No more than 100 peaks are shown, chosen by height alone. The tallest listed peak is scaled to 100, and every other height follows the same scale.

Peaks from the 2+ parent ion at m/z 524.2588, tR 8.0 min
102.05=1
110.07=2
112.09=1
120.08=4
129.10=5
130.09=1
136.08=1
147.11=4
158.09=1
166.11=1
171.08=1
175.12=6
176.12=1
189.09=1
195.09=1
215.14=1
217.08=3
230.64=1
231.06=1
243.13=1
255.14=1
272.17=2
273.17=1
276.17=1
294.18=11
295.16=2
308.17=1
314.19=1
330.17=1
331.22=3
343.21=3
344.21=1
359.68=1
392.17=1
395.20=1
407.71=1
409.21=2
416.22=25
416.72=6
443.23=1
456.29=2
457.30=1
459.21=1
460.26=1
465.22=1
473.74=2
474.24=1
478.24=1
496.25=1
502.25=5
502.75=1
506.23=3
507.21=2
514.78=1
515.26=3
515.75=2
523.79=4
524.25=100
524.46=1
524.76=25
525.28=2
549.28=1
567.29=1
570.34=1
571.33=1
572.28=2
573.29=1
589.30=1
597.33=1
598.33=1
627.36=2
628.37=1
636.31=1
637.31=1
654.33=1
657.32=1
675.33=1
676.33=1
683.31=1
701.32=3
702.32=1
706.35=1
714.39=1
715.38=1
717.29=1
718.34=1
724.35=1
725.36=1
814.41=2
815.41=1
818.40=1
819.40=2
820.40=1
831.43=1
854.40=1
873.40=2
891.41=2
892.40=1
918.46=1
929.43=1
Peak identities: 175.12 y1 +R, 331.22 y2 +R, 460.26 y3 +E, 589.30 y4 +E, 295.16 y4^2, 718.34 y5 +E, 359.68 y5^2, 831.43 y6 +L, 416.22 y6^2, 473.74 y7^2 +D, 217.08 b2 +TD, 330.17 b3 +L, 459.21 b4 +E, 717.29 b6 +EE, 873.40 b7 +R, 158.09 y1-NH3, 314.19 y2-NH3, 443.23 y3-NH3, 572.28 y4-NH3, 701.32 y5-NH3, 814.41 y6-NH3, 407.71 y6-NH3^2, 929.43 y7-NH3, 465.22 y7-NH3^2, 189.09 a2, 515.26 precursor-H2O^2, 215.14 int(LE-CO), 243.13 int(LE), 102.05 imm. E, 112.09 imm. R-NH3, 176.12 y1+i, 416.72 y6^2+i, 474.24 y7^2+i, 815.41 y6-NH3+i
Likeliest peptide: TDLEEERR 99%
Precursor error: +3.6 ppm
Intensity explained: 25%
Cleavages seen: 7 of 7
From protein: DNA 3'-5' helicase (DVU_0453, Q72EW5)
Position in protein: 996-1003
Residues whose order the peaks leave open: none
Apparently also in the isolation window: VAHTSASSNSGNLAPR [z=3] - 272.17 y2, 308.17 b3, 343.21 y3, 456.29 y4, 496.25 b5, 567.29 b6, 570.34 y5, 627.36 y6, 654.33 b7, 714.39 y7

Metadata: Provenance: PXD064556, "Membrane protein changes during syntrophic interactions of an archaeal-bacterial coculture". The study's record names Nitratidesulfovibrio vulgaris str. Hildenborough and Methanococcus maripaludis S2. Recorded for this sample: material: whole cells; medium: CCMA medium, anaerobic, 37 °C; time: stationary phase. The peptides come from proteins digested with trypsin. Setup: Orbitrap Exploris 480, HCD.